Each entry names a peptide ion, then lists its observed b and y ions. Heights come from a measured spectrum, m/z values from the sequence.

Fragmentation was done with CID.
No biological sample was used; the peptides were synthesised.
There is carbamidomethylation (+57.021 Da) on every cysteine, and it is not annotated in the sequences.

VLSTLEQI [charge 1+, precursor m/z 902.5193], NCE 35
389.203 [60](y3)  401.239 [40](b4)  502.287 [50](y4)  514.324 [220](b5)  603.335 [110](y5)  643.366 [450](b6)
690.367 [240](y6)  771.425 [999](b7)  803.451 [20](y7)

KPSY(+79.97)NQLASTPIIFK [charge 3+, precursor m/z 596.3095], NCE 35
226.155 [20](b2)  294.181 [60](y2)  309.205 [20](y5(2+))  335.633 [10](b5(2+))  359.729 [20](y6(2+))  399.663 [130](b6(2+))
403.245 [20](y7(2+))  407.265 [30](y3)  438.763 [70](y8(2+))  456.205 [509](b7(2+))  491.723 [999](b8(2+))  495.305 [70](y9(2+))
520.349 [10](y4)  535.239 [150](b9(2+))  556.217 [30](b4)  559.334 [50](y10(2+))  616.356 [20](y11(2+))  617.402 [400](y5)
670.260 [40](b5)  690.832 [30](b12(2+))  718.450 [170](y6)  747.374 [100](b13(2+))  781.387 [30](y13(2+))  798.318 [240](b6)
805.482 [799](y7)  820.908 [90](b14(2+))  829.913 [10](y14(2+))  876.519 [659](y8)  911.402 [100](b7)  982.439 [30](b8)
989.603 [30](y9)

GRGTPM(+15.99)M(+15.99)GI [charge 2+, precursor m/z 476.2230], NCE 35
189.123 [90](y2)  214.130 [60](b2)  271.151 [20](b3)  308.647 [20](b6(2+))  336.159 [320](y3)  372.199 [999](b4)
382.165 [440](b7(2+))  410.676 [669](b8(2+))  469.252 [20](b5)  483.194 [20](y4)  580.247 [989](y5)  616.287 [390](b6)
681.295 [20](y6)  738.316 [80](y7)  763.323 [210](b7)  820.344 [90](b8)

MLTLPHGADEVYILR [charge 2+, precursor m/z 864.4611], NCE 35
288.203 [10](y2)  346.180 [60](b3)  401.287 [10](y3)  459.264 [10](b4)  564.350 [40](y4)  586.807 [150](y10(2+))
635.333 [290](y11(2+))  663.419 [40](y5)  691.875 [80](y12(2+))  693.375 [50](b6)  720.863 [10](b13(2+))  742.399 [130](y13(2+))
750.397 [30](b7)  792.461 [140](y6)  798.941 [40](y14(2+))  821.434 [60](b8)  907.488 [60](y7)  936.461 [60](b9)
978.525 [70](y8)  1035.547 [300](y9)  1065.503 [20](b10)  1164.572 [30](b11)  1172.606 [100](y10)  1269.659 [999](y11)
1327.635 [20](b12)  1382.743 [20](y12)  1440.719 [20](b13)  1483.790 [20](y13)  1553.803 [30](b14)

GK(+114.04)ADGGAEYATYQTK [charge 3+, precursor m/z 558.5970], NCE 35
186.106 [20](b3(2+))  188.613 [10](y3(2+))  248.160 [100](y2)  270.145 [30](y4(2+))  272.130 [20](b5(2+))  300.167 [110](b2)
320.669 [60](y5(2+))  336.159 [70](b7(2+))  356.187 [110](y6(2+))  371.204 [190](b3)  376.219 [80](y3)  400.680 [519](b8(2+))
437.719 [340](y7(2+))  482.212 [749](b9(2+))  486.231 [160](b4)  502.240 [210](y8(2+))  517.731 [999](b10(2+))  537.759 [240](y9(2+))
539.282 [909](y4)  543.252 [240](b5)  566.269 [30](y10(2+))  568.254 [100](b11(2+))  594.780 [90](y11(2+))  600.274 [100](b6)
640.330 [559](y5)  649.786 [170](b12(2+))  652.294 [60](y12(2+))  671.311 [270](b7)  687.812 [739](y13(2+))  711.367 [440](y6)
713.815 [200](b13(2+))  764.339 [290](b14(2+))  800.353 [450](b8)  808.881 [40](y14(2+))  874.430 [270](y7)  963.417 [80](b9)
1003.473 [10](y8)

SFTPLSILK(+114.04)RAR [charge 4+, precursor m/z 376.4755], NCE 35
235.108 [130](b2)  253.165 [10](y5(3+))  290.859 [60](y6(3+))  319.870 [150](y7(3+))  322.701 [40](y4(2+))  336.155 [20](b3)
357.565 [40](y8(3+))  379.243 [60](y5(2+))  389.916 [150](y9(3+))  423.598 [999](y10(3+))  433.208 [30](b4)  435.785 [240](y6(2+))
479.301 [559](y7(2+))  535.843 [30](y8(2+))  546.292 [40](b5)  584.370 [20](y9(2+))  633.324 [20](b6)